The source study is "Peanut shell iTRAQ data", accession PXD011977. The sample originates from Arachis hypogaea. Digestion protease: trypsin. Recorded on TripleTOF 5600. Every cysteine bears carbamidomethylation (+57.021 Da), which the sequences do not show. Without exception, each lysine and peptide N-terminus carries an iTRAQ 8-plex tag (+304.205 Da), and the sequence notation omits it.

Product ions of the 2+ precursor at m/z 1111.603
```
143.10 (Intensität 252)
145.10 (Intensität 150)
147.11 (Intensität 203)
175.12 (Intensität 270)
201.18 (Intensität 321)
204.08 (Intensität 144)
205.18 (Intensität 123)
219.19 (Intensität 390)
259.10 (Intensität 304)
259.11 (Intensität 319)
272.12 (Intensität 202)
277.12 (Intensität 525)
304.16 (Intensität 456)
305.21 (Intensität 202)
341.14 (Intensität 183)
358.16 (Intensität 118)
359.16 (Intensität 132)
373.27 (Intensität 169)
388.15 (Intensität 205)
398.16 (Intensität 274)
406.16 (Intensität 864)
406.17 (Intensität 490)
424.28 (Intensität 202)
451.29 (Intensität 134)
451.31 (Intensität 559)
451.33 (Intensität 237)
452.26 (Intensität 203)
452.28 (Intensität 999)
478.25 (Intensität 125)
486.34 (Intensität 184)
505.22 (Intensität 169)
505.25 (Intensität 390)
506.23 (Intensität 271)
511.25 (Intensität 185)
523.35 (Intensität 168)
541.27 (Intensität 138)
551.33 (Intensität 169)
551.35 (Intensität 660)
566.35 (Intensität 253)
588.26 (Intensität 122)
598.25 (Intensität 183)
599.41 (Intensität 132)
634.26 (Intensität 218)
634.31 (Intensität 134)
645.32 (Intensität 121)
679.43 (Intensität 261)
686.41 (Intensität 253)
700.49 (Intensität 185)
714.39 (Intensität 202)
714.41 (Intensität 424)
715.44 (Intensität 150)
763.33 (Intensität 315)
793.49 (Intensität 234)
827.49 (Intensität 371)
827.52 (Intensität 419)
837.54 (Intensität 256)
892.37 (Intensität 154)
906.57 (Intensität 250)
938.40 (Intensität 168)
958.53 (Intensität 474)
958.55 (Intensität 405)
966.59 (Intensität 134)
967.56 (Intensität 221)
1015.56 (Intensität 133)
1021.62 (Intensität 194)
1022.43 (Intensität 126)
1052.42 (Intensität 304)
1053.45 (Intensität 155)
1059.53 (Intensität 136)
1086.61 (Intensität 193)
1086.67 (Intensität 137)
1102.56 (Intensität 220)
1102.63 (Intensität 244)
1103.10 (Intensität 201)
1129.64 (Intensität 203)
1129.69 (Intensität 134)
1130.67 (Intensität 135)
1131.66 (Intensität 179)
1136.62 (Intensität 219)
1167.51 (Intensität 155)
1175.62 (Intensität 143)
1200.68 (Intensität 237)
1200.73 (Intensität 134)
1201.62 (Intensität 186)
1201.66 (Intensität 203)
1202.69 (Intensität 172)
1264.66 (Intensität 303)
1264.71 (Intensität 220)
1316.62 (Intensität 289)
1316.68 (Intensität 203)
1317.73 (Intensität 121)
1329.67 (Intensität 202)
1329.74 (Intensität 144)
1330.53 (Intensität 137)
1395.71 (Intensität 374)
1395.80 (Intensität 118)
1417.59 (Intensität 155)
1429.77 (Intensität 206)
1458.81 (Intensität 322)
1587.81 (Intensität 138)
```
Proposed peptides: {"FVYLMGADDINLDK": 0.99}
Molecular formula: C87[13C]14H160N22[15N]2O29S; Calculated monoisotopic mass: 2221.1914 Da; Bonds covered: 13 of 13
What each peak is: 451.31 [y1], 566.35 [y2], 679.43 [y3], 793.49 [y4], 906.57 [y5], 1136.62 [y7], 1264.66 [y9], 1395.71 [y10], 452.28 [b1], 551.35 [b2], 714.41 [b3], 827.49 [b4], 958.53 [b5], 1015.56 [b6], 1086.61 [b7], 1201.62 [b8], 523.35 [a2], 686.41 [a3], 1103.10 [parent-NH3^2]